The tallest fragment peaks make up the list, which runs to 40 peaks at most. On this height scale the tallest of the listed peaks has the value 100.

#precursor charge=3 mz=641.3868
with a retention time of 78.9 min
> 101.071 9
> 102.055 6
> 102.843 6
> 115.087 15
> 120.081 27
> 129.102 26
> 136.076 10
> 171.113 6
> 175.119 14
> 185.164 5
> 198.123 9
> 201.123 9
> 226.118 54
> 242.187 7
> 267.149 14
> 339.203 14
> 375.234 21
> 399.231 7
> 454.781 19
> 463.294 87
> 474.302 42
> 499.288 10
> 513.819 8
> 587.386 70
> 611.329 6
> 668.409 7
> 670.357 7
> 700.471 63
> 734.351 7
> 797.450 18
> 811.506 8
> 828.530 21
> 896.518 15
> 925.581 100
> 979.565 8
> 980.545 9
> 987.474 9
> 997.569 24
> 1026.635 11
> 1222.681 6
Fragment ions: 175.119 y1 | 375.234 y3 | 474.302 y4 | 587.386 y5 | 700.471 y6 | 828.530 y7 | 925.581 y8 | 463.294 y8^2 | 1026.635 y9 | 513.819 y9^2 | 242.187 b2 | 668.409 b6 | 797.450 b7 | 399.231 b7^2 | 896.518 b8 | 997.569 b9 | 499.288 b9^2 | 1222.681 b11 | 811.506 y7-NH3 | 454.781 y8-NH3^2 | 979.565 b9-H2O | 980.545 b9-NH3 | 171.113 GL internal | 198.123 PQ-CO internal | 201.123 VT internal | 226.118 PQ internal | 339.203 PQI internal | 101.071 imm. Q | 102.055 imm. E
Best candidate: IKQQGLEVTPQILVVTR
Reliability: confident
Modifications: none; Calculated monoisotopic mass: 1921.1360 Da; Error: +1.3 ppm; Share of listed intensity explained: 84%; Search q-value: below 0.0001; Protein: Sucrose synthase (MARPO_0122s0057, A0A2R6W9W3); Position in protein: 318-334; Species: Marchantia polymorpha; Stretches of unproven order: I1-K2, Q3-L6, V15-T16

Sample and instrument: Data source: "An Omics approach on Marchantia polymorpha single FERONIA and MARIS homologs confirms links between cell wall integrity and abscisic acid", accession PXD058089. Sample source (organism): Marchantia polymorpha. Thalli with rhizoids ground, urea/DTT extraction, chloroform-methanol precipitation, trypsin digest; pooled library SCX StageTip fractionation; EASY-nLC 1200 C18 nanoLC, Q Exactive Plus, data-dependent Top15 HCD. The sample: run type: fraction series; material: thallus with rhizoids; pooled conditions: Tak-1, Tak-2, Mpfer-1, Mpmri-1; extract: strong cation exchange fractionation; fraction: SCX fraction 8. Protein digestion was performed with trypsin. Run on Q Exactive Plus, fragmented with HCD.